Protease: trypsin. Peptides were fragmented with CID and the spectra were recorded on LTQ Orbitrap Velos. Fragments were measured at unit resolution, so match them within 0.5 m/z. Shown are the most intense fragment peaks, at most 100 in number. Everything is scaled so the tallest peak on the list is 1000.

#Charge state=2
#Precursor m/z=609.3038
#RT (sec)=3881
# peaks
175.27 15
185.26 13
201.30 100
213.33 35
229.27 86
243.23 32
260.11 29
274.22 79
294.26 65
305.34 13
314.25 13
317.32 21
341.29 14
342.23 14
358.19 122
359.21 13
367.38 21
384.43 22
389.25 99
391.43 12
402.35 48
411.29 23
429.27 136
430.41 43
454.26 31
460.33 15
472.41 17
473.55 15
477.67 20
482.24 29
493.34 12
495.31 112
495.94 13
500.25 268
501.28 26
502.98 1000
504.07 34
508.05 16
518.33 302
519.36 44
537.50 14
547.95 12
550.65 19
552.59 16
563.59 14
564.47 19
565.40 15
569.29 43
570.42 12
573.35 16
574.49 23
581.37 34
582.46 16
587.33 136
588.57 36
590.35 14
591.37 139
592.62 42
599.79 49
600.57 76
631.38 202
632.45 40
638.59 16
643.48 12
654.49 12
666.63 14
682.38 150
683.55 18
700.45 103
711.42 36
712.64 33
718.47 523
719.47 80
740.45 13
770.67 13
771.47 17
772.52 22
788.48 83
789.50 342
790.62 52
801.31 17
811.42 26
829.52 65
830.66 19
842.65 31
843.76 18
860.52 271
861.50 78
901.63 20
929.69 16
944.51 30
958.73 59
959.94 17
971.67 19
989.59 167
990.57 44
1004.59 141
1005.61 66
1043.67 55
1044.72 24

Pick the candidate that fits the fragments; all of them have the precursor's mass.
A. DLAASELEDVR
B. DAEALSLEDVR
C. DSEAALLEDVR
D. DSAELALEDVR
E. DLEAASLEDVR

Candidate E.

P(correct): 99%
Annotation: 201.30 (a2), 229.27 (b2), 274.22 (y2), 358.19 (b3), 359.21 (b3 M+1), 389.25 (y3), 411.29 (b4-H2O), 429.27 (b4), 430.41 (b4 M+1), 482.24 (b5-H2O), 495.31 (y9++), 500.25 (b5), 518.33 (y4), 519.36 (y4 M+1), 569.29 (b6-H2O), 570.42 (b6-H2O M+1), 587.33 (b6), 631.38 (y5), 632.45 (y5 M+1), 682.38 (b7-H2O), 683.55 (b7-H2O M+1), 700.45 (b7), 718.47 (y6), 719.47 (y6 M+1), 772.52 (y7-NH3), 789.50 (y7), 790.62 (y7 M+1), 811.42 (b8-H2O), 829.52 (b8), 830.66 (b8 M+1), 860.52 (y8), 861.50 (y8 M+1), 944.51 (b9), 989.59 (y9), 990.57 (y9 M+1), 1043.67 (b10), 1044.72 (b10 M+1)